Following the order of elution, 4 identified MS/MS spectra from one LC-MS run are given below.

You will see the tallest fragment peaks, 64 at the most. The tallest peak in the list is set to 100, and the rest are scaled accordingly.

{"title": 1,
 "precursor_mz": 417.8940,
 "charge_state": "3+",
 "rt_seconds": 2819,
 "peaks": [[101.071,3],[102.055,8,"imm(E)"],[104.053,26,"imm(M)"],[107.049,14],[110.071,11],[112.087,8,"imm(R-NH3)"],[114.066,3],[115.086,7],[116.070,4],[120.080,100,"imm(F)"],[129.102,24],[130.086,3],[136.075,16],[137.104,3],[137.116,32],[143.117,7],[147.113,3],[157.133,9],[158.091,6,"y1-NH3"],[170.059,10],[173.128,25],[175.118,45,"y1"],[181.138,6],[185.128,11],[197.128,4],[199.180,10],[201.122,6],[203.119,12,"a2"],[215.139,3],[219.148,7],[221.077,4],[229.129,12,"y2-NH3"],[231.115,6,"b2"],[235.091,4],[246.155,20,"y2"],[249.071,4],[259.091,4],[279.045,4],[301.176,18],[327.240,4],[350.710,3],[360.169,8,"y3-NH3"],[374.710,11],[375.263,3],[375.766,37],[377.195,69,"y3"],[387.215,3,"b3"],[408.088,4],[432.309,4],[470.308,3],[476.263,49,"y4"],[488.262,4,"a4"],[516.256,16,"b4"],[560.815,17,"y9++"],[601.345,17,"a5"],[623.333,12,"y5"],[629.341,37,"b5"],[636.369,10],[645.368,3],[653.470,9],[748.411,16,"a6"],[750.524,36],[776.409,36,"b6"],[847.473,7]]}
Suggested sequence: MVRELFVMAR (prob. 99%)
Mass error: -2.1 ppm | Matched intensity: 57%

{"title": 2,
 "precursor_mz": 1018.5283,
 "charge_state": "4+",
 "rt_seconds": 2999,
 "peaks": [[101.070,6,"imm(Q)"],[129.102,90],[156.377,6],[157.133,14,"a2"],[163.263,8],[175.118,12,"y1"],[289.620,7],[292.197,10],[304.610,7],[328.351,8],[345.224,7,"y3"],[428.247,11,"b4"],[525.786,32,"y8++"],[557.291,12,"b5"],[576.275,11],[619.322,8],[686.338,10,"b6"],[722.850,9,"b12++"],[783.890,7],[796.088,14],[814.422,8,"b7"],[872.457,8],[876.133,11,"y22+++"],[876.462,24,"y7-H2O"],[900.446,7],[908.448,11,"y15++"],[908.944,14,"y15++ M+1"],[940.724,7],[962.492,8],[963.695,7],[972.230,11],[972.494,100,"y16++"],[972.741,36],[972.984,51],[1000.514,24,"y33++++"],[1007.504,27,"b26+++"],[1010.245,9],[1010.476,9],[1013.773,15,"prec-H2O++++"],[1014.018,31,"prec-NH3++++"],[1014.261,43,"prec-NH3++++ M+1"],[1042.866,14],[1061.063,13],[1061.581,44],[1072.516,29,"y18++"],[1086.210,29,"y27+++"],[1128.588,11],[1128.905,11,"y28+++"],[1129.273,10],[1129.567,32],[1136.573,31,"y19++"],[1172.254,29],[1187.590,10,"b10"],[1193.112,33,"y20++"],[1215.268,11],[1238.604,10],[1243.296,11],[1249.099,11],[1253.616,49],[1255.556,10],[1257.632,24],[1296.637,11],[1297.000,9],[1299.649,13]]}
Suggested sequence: ALKDEEKMELQEIQLKEAKHIAEEADRKYEEVAR selected as M+1 (prob. 85%)
Matched intensity: 47%

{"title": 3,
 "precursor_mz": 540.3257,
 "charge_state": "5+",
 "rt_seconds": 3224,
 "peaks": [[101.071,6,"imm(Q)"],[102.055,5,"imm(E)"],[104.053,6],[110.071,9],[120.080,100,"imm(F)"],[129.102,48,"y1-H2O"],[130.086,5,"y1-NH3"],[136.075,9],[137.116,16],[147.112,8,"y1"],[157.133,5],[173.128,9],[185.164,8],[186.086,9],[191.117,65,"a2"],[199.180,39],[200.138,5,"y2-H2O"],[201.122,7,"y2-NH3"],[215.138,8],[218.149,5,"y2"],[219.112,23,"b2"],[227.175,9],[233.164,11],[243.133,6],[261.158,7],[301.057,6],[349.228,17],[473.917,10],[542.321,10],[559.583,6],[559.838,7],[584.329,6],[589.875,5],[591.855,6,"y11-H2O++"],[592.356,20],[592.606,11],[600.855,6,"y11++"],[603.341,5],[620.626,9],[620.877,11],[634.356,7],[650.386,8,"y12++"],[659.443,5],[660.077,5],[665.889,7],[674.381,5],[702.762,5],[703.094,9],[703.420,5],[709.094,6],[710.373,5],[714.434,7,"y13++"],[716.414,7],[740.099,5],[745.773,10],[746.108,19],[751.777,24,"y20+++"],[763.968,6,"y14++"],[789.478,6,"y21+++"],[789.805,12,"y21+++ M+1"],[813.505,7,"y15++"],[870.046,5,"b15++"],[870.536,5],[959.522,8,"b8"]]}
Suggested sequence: AFLIEEQKIVVKVLKAQAQSQKAK (prob. 99%)
Mass error: -1.2 ppm | Matched intensity: 50%

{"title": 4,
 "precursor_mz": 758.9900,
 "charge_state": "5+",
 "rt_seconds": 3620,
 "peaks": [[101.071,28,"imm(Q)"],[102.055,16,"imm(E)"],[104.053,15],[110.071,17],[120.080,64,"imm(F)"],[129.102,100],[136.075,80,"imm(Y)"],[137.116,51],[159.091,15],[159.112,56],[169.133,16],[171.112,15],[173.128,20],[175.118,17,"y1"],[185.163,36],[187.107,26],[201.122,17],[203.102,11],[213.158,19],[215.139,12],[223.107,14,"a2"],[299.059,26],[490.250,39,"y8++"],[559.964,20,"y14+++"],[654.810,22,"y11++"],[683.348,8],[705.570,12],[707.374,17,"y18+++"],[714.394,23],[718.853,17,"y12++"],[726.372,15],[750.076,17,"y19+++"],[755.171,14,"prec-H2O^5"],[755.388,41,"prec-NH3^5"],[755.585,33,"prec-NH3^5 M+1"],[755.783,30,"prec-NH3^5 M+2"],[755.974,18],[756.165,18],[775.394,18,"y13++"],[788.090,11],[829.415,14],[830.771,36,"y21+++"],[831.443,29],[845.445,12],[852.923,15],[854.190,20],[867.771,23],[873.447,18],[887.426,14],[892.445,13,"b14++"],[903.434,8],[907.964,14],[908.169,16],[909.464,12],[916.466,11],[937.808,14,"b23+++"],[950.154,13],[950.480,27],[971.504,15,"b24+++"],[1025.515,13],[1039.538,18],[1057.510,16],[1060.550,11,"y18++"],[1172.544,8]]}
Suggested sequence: YSQKEDKYEEEIKILTDKLKEAETRAEFAER selected as M+1 (prob. 90%)
Matched intensity: 40%

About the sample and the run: The sample analysed here came from Homo sapiens. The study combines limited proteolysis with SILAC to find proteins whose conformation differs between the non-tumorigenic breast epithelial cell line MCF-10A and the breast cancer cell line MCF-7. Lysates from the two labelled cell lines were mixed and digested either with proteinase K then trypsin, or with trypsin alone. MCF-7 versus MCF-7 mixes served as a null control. Sample conditions: material: cell lysate; method: SILAC, Q Exactive; silac pair: MCF-10A vs MCF-7. Protease for the digest: trypsin. Peptides were fragmented with HCD.